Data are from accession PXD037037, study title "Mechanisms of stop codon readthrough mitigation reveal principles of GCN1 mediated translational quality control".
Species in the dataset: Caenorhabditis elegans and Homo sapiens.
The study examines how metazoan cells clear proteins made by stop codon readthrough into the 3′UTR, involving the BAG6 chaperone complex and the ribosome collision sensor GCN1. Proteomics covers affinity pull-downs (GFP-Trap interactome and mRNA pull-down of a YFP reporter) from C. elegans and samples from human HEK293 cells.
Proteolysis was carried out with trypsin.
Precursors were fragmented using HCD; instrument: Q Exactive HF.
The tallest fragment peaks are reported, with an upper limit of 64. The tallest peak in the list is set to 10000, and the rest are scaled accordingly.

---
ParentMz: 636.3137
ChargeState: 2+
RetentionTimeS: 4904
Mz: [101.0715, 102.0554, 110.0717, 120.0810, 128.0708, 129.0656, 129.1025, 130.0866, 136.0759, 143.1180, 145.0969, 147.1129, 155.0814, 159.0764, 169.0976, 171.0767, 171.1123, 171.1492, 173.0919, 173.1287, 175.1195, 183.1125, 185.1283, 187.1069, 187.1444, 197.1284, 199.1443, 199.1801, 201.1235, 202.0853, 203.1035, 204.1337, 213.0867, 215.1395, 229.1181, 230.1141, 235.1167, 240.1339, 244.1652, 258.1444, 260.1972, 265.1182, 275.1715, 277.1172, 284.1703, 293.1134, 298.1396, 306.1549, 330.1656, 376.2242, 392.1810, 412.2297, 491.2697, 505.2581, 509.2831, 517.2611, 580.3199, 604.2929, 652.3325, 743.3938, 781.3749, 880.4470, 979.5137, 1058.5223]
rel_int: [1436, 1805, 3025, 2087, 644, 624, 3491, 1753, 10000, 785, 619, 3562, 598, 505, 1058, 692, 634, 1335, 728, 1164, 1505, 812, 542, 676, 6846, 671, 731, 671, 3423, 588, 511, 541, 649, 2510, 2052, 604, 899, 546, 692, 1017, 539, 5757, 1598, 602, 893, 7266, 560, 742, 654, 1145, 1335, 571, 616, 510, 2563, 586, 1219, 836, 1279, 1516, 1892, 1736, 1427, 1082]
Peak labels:
  101.0715 imm(Q)
  102.0554 imm(E)
  120.0810 imm(F)
  129.1025 y1-H2O
  130.0866 y1-NH3
  136.0759 imm(Y)
  147.1129 y1
  171.1492 internal VV-CO
  199.1443 internal VV
  201.1235 internal EV-CO
  229.1181 internal EV
  230.1141 internal TQ
  258.1444 y2-NH3
  265.1182 a2
  275.1715 y2
  277.1172 internal EF
  293.1134 b2
  376.2242 y3
  392.1810 b3
  505.2581 y4
  652.3325 y5
  781.3749 y6
  880.4470 y7
  979.5137 y8
Candidates: {"YEVVEFETQK": "confident"}
PTMs: none
Monoisotopic mass: 1270.6081 Da
Precursor error: +3.7 ppm
Explained intensity: 58%
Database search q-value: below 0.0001
Protein match: Large ribosomal subunit protein bL9m (mrpl-9, Q95X39)
Position in protein: 52-61
Measured neutral mass: 1270.613 Da